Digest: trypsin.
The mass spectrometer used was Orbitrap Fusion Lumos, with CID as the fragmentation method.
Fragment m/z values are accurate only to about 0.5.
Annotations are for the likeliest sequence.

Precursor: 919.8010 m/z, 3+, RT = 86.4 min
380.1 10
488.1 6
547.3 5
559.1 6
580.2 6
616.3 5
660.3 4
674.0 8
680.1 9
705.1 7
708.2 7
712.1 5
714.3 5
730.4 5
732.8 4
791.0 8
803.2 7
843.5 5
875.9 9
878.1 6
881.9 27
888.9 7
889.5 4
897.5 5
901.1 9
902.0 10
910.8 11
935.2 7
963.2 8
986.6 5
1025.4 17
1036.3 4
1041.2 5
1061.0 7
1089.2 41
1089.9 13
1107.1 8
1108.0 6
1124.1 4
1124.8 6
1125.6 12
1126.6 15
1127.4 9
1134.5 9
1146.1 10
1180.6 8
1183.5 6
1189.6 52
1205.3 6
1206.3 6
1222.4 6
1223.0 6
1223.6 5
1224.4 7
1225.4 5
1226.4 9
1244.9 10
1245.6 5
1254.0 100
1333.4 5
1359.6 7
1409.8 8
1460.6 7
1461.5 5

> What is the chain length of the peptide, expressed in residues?
A total of 25 residues.

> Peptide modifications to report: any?
No, none.

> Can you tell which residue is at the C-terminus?
R, arginine.

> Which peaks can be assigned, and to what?
y5 (547.3), y12 (1359.6), y12(2+) (680.1), y13 +T (1460.6), y18(2+) (1025.4), y19(2+) +A (1061.0), y20(2+) +G (1089.2), y21(2+) +L (1146.1), y22(2+) +S (1189.6), y23(2+) +E (1254.0), b3 +IHE (380.1), b5 +SL (580.2), y6-H2O (660.3), b11-H2O or y22-H2O(2+) (1180.6), y13 M+1 (1461.5)

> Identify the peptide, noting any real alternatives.
1. IHESLGATIIYVTHDQTEAMTLGTR (0.99)